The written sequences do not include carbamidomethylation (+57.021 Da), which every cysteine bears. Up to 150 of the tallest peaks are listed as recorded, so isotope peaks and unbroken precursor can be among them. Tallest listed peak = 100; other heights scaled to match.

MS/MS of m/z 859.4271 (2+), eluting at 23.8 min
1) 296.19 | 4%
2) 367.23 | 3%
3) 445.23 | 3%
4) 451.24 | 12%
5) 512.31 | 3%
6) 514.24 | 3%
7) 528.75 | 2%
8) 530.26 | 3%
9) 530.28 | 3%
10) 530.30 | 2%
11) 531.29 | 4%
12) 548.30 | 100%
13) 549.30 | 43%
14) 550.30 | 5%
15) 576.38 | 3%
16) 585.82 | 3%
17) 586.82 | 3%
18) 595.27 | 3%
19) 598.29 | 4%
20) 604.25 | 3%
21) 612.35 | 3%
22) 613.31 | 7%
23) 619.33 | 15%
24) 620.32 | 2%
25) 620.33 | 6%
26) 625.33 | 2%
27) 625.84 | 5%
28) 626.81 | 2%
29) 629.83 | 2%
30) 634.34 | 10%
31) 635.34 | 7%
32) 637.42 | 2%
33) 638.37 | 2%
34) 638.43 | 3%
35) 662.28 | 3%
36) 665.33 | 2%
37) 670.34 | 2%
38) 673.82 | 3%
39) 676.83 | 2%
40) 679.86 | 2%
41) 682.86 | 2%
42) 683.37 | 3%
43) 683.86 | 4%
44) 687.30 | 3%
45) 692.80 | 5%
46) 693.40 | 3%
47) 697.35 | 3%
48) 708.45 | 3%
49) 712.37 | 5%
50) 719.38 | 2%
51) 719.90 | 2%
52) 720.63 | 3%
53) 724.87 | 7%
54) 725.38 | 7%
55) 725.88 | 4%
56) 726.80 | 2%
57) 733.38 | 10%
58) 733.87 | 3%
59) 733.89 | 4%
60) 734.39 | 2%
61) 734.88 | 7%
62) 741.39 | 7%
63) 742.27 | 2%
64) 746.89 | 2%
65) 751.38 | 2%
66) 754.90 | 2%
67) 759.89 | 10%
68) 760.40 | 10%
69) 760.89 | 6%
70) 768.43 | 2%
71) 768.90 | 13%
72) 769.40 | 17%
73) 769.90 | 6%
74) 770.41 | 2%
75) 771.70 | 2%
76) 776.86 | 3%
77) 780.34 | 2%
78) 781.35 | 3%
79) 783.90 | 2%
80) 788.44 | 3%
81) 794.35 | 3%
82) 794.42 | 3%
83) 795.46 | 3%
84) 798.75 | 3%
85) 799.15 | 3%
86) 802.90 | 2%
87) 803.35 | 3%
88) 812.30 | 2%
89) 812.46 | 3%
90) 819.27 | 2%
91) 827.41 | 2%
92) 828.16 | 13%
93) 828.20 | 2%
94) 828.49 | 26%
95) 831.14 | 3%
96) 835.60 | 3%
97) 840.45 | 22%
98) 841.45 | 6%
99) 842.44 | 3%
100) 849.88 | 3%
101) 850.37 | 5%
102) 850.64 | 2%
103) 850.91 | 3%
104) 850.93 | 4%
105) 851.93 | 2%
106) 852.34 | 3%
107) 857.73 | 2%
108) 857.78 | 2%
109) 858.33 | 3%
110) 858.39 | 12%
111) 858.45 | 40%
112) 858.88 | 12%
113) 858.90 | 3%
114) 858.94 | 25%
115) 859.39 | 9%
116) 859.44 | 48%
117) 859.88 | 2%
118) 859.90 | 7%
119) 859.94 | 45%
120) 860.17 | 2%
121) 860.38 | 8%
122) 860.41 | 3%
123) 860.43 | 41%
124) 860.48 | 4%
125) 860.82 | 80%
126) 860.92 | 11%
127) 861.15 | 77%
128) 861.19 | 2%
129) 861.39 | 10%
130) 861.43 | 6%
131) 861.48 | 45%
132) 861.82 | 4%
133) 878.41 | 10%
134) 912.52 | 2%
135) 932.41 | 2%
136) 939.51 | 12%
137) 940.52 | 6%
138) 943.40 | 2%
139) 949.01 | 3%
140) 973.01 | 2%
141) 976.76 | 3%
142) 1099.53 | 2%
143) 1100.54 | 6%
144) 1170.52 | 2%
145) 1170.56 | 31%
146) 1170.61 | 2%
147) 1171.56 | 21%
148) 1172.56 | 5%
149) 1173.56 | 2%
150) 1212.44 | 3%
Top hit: KVPADTEVVCAPPTAY
Certainty: confident
Formula: C76H120N18O25S
Monoisotopic mass: 1716.8393 Da
Precursor mass error: +0.2 ppm
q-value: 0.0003
Protein: Triosephosphate isomerase (TPI1, P60174)
Taxon: Homo sapiens
Neutral mass: 1716.840 Da
Residues the ladder does not order: K1-T6, P13-T14
Marked peaks:
451.24	y4
548.30	y5
619.33	y6
878.41	y8
612.35	b6
741.39	b7
840.45	b8
939.51	b9
1099.53	b10
1170.56	b11
634.34	b12^2+
733.38	b14^2+
768.90	b15^2+
530.26	y5-18
595.27	b6-17
549.30	y5 isotope
620.32	y6 isotope
742.27	b7 isotope
841.45	b8 isotope
940.52	b9 isotope

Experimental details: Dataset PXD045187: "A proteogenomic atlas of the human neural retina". The biological material was derived from Homo sapiens. Recorded for this sample: material: neural retina; clinical group: healthy (no visual impairment). Digestion was done with chymotrypsin. Measurements were performed with timsTOF Pro 2 as the instrument. Fragment masses are of low resolution, good to about 0.5 m/z.